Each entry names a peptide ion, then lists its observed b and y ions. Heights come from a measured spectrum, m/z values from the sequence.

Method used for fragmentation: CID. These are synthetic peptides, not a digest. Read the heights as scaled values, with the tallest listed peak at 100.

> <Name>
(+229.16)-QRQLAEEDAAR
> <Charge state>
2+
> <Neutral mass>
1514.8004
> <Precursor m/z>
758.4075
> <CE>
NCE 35
    246.156 1 <y2>
    317.193 78 <y3>
    345.656 3 <y6(2+)>
    413.758 3 <b5(2+)>
    432.220 18 <y4>
    478.280 3 <b6(2+)>
    514.330 5 <b2>
    542.801 14 <b7(2+)>
    561.263 27 <y5>
    600.315 36 <b8(2+)>
    635.833 8 <b9(2+)>
    642.388 4 <b3>
    671.352 34 <b10(2+)>
    690.305 3 <y6>
    826.510 4 <b5>
    874.427 4 <y8>
    955.552 30 <b6>
    1002.485 5 <y9>
    1084.595 24 <b7>
    1199.622 100 <b8>
    1270.659 5 <b9>
    1341.696 16 <b10>
$$$$

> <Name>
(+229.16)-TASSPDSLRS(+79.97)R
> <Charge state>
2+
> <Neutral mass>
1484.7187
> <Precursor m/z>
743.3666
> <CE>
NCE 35
    331.218 4 <b1>
    342.117 3 <y2>
    402.255 8 <b2>
    455.711 4 <y7(2+)>
    489.287 8 <b3>
    498.218 2 <y3>
    499.227 5 <y8(2+)>
    542.743 2 <y9(2+)>
    572.812 9 <b9(2+)>
    576.319 14 <b4>
    578.261 3 <y10(2+)>
    611.302 6 <y4>
    656.311 11 <b10(2+)>
    673.372 79 <b5>
    698.335 84 <y5>
    788.399 100 <b6>
    813.361 5 <y6>
    875.431 2 <b7>
    910.414 8 <y7>
    988.515 1 <b8>
    997.446 2 <y8>
    1084.478 3 <y9>
    1144.616 5 <b9>
    1155.515 4 <y10>
    1311.614 2 <b10>
$$$$

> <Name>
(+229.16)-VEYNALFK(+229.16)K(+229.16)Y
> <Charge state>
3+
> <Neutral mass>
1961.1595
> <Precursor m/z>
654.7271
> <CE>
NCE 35
    329.239 21 <b1>
    448.802 18 <y3(2+)>
    458.281 54 <b2>
    522.336 28 <y4(2+)>
    539.339 100 <y2>
    578.878 26 <y5(2+)>
    614.397 26 <y6(2+)>
    621.345 8 <b3>
    671.418 18 <y7(2+)>
    712.421 31 <b8(2+)>
    735.387 18 <b4>
    752.950 56 <y8(2+)>
    806.425 23 <b5>
    817.471 95 <y9(2+)>
    896.597 18 <y3>
    919.509 21 <b6>
    1043.665 18 <y4>
    1066.577 8 <b7>
    1156.749 5 <y5>
$$$$

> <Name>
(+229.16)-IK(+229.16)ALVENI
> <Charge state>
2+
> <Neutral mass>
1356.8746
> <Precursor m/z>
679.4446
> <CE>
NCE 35
    343.254 3 <b1>
    442.820 15 <b4(2+)>
    492.355 15 <b5(2+)>
    508.321 1 <y7(2+)>
    556.876 28 <b6(2+)>
    613.897 100 <b7(2+)>
    658.377 2 <y6>
    700.512 2 <b2>
    771.549 2 <b3>
    884.633 4 <b4>
    983.702 5 <b5>
    1015.635 4 <y7>
    1112.744 4 <b6>
$$$$

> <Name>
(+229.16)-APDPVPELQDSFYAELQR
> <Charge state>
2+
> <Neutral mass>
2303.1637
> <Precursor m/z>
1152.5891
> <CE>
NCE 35
    416.262 3 <y3>
    513.287 90 <b3>
    545.304 1 <y4>
    610.340 2 <b4>
    616.341 2 <y5>
    709.408 19 <b5>
    779.405 4 <y6>
    798.389 6 <y13(2+)>
    896.449 4 <y15(2+)>
    926.473 3 <y7>
    935.504 7 <b7>
    953.963 1 <y16(2+)>
    1002.489 12 <y17(2+)>
    1013.505 44 <y8>
    1048.588 2 <b8>
    1128.532 5 <y9>
    1176.646 2 <b9>
    1256.591 4 <y10>
    1291.673 19 <b10>
    1369.675 9 <y11>
    1378.705 1 <b11>
    1498.717 2 <y12>
    1525.774 1 <b12>
    1595.770 48 <y13>
    1688.837 1 <b13>
    1759.874 1 <b14>
    1791.891 100 <y15>
    1888.917 3 <b15>
    1906.918 1 <y16>
$$$$

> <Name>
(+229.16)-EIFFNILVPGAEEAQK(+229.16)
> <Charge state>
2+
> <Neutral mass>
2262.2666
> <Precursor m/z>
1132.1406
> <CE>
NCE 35
    359.213 1 <b1>
    376.276 2 <y1>
    472.297 3 <b2>
    504.334 1 <y2>
    575.371 2 <y3>
    619.365 4 <b3>
    704.414 2 <y4>
    766.434 3 <b4>
    833.457 2 <y5>
    880.477 8 <b5>
    904.494 2 <y6>
    961.515 3 <y7>
    993.561 22 <b6>
    1058.568 100 <y8>
    1106.645 32 <b7>
    1157.636 13 <y9>
    1205.713 67 <b8>
    1270.720 13 <y10>
    1383.804 3 <y11>
    1497.847 5 <y12>
    1644.916 3 <y13>
    1791.984 3 <y14>
$$$$

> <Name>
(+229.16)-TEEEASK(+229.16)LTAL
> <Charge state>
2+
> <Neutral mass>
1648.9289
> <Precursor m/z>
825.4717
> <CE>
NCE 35
    331.218 4 <b1>
    460.260 12 <b2>
    531.324 3 <y8(2+)>
    589.303 16 <b3>
    595.845 1 <y9(2+)>
    617.340 53 <b7(2+)>
    660.366 11 <y10(2+)>
    673.882 49 <b8(2+)>
    718.346 22 <b4>
    724.406 80 <b9(2+)>
    759.924 100 <b10(2+)>
    774.529 17 <y5>
    789.383 17 <b5>
    861.561 10 <y6>
    876.415 7 <b6>
    932.598 16 <y7>
    1061.640 15 <y8>
    1190.683 17 <y9>
    1233.673 3 <b7>
    1319.726 8 <y10>
    1346.757 1 <b8>
$$$$

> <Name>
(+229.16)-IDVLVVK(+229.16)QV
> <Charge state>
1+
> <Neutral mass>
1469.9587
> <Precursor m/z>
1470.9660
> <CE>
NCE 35
    458.281 17 <b2>
    557.350 17 <b3>
    603.403 19 <y3>
    670.434 33 <b4>
    702.471 22 <y4>
    769.502 52 <b5>
    801.540 15 <y5>
    868.570 47 <b6>
    914.624 13 <y6>
    1013.692 40 <y7>
    1128.719 22 <y8>
    1225.828 100 <b7>
    1353.887 95 <b8>
$$$$

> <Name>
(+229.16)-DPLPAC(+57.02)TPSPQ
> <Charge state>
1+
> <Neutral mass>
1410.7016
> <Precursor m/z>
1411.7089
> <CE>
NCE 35
    428.214 7 <y4>
    442.250 5 <b2>
    529.262 5 <y5>
    555.334 60 <b3>
    652.387 5 <b4>
    689.292 3 <y6>
    723.424 40 <b5>
    857.382 87 <y8>
    883.455 59 <b6>
    970.466 3 <y9>
    984.502 100 <b7>
    1067.519 83 <y10>
    1081.555 4 <b8>
    1168.587 84 <b9>
    1265.640 7 <b10>
$$$$

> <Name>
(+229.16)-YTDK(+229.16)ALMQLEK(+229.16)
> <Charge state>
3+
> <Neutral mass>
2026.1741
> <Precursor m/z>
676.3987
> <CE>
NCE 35
    376.276 22 <y1>
    393.234 6 <b1>
    483.787 10 <b4(2+)>
    494.281 2 <b2>
    505.318 34 <y2>
    519.305 31 <b5(2+)>
    575.847 61 <b6(2+)>
    609.308 54 <b3>
    618.402 25 <y3>
    641.367 45 <b7(2+)>
    705.397 56 <b8(2+)>
    709.944 100 <y8(2+)>
    746.461 18 <y4>
    761.939 27 <b9(2+)>
    767.457 6 <y9(2+)>
    817.981 23 <y10(2+)>
    826.460 25 <b10(2+)>
    877.501 24 <y5>
    966.566 1 <b4>
    990.586 7 <y6>
    1037.603 2 <b5>
    1061.623 4 <y7>
    1150.687 3 <b6>
    1281.728 2 <b7>
$$$$

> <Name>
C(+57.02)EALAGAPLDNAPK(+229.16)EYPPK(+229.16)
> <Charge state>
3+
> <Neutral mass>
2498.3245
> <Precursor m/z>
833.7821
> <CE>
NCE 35
    290.081 2 <b2>
    361.118 8 <b3>
    367.226 1 <y4(2+)>
    376.276 8 <y1>
    473.328 3 <y2>
    474.202 4 <b4>
    545.239 3 <b5>
    570.381 10 <y3>
    602.260 4 <b6>
    610.376 2 <y6(2+)>
    658.903 23 <y7(2+)>
    673.297 41 <b7>
    694.421 5 <y8(2+)>
    733.445 4 <y4>
    751.443 17 <y9(2+)>
    770.350 11 <b8>
    808.956 5 <y10(2+)>
    819.430 4 <b14(2+)>
    865.498 1 <y11(2+)>
    883.434 2 <b9>
    914.024 100 <y12(2+)>
    949.543 12 <y13(2+)>
    965.483 15 <b16(2+)>
    978.054 50 <y14(2+)>
    998.461 3 <b10>
    1013.572 33 <y15(2+)>
    1062.535 2 <b18(2+)>
    1070.114 5 <y16(2+)>
    1105.633 7 <y17(2+)>
    1112.504 1 <b11>
    1183.541 2 <b12>
$$$$

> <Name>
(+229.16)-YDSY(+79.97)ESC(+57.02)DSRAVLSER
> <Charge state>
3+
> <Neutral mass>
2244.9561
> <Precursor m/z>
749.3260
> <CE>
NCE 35
    304.162 1 <y2>
    391.194 5 <y3>
    393.234 4 <b1>
    415.746 2 <y7(2+)>
    459.262 100 <y8(2+)>
    504.278 9 <y4>
    508.260 22 <b2>
    516.775 5 <y9(2+)>
    595.292 2 <b3>
    596.791 4 <y10(2+)>
    603.346 7 <y5>
    640.307 20 <y11(2+)>
    674.383 15 <y6>
    704.828 6 <y12(2+)>
    786.797 3 <b10(2+)>
    822.316 5 <b11(2+)>
    826.343 1 <y13(2+)>
    830.484 4 <y7>
    838.322 2 <b4>
    869.859 26 <y14(2+)>
    871.850 15 <b12(2+)>
    917.516 3 <y8>
    927.372 8 <y15(2+)>
    928.392 16 <b13(2+)>
    967.365 14 <b5>
    971.908 2 <b14(2+)>
    1036.430 29 <b15(2+)>
    1054.397 2 <b6>
    1214.427 1 <b7>
    1329.454 27 <b8>
$$$$